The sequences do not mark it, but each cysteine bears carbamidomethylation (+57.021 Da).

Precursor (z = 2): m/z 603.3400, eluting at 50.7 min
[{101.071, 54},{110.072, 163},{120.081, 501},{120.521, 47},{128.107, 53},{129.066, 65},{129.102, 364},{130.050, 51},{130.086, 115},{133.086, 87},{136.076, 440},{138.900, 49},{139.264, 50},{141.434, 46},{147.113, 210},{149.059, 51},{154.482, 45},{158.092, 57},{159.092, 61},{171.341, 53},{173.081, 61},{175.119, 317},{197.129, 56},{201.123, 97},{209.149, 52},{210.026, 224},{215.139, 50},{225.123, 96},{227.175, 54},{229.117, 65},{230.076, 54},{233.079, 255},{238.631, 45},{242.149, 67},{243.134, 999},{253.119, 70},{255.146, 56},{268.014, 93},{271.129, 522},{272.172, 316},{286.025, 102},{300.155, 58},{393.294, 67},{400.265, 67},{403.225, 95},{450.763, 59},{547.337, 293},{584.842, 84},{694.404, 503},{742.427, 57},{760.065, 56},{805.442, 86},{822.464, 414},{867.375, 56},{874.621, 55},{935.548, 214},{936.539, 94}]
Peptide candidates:
1. (+42.01)-DLLQFFKPR [confident, 99%]
Modifications: acetylation on the N-terminus
Calculated mass: 1204.6604 Da
Mass error: +4.1 ppm
Protein: Ubiquitin carboxyl-terminal hydrolase 7 (USP7, Q93009)
Protein positions: 863-871
Observed mass: 1204.665 Da
Order taken from the database: D1-L2
Marked peaks: imm. Q 101.071, imm. F 120.081, a1 130.050, y1-NH3 158.092, y1 175.119, int LL 227.175, int LQ 242.149, a2 243.134, b2-H2O 253.119, y2-NH3 255.146, b2 271.129, y2 272.172, y3 400.265, y6-NH3(2+) 403.225, y4 547.337, y5 694.404, y6-NH3 805.442, y6 822.464, y7 935.548

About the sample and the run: Species of origin: Homo sapiens. Recorded for this sample: material: ejaculated spermatozoa. Peptides were produced with trypsin as the protease. Ion dissociation was performed by HCD.